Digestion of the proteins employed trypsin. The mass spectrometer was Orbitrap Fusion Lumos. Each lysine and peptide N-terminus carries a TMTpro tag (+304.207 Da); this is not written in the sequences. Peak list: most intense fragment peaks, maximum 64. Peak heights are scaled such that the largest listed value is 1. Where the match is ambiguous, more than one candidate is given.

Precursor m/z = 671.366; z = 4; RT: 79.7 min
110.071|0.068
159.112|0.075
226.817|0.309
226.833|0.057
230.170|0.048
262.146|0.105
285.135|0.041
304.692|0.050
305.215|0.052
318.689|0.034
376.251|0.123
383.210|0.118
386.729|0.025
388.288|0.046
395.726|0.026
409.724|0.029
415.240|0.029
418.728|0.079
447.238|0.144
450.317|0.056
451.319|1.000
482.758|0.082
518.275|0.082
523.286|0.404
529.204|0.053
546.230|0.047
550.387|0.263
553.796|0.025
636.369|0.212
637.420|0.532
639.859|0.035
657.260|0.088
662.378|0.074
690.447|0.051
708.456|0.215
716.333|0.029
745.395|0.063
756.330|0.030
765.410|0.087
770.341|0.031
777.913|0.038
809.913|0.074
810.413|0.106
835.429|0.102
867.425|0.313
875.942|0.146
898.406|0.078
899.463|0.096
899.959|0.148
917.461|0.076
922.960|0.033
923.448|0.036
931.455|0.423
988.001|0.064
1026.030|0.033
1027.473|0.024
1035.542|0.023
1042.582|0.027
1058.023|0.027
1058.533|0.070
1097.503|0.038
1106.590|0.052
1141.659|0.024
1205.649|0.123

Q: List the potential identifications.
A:
- AM[+15.9949]IEAGAAAVHFEDQLASVK 90%
- SMIEAGAAAVHFEDQLASVK 5%

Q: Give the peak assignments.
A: 110.071 = imm. H; 285.135 = int HF; 305.215 = intact tag; 376.251 = b1; 451.319 = y1; 523.286 = b2; 529.204 = int HFED; 550.387 = y2; 636.369 = b3; 637.420 = y3; 690.447 = y4-H2O; 708.456 = y4; 745.395 = b12++; 765.410 = b4; 809.913 = b13++; 810.413 = b13++ isotope; 867.425 = b14++; 931.455 = b15++; 988.001 = b16++; 1035.542 = b8; 1042.582 = b9-CH4SO; 1058.023 = b18-H2O++; 1106.590 = b9; 1205.649 = b10

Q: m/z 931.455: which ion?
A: Ion: b15++. m/z: 931.455. Corresponds to the first 15 residues (AMIEAGAAAVHFEDQ), charge 2+.

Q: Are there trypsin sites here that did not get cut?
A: There are none.

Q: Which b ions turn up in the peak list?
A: b1, b2, b3, b4, b8, b9, b10, b12, b13, b14, b15 and b16.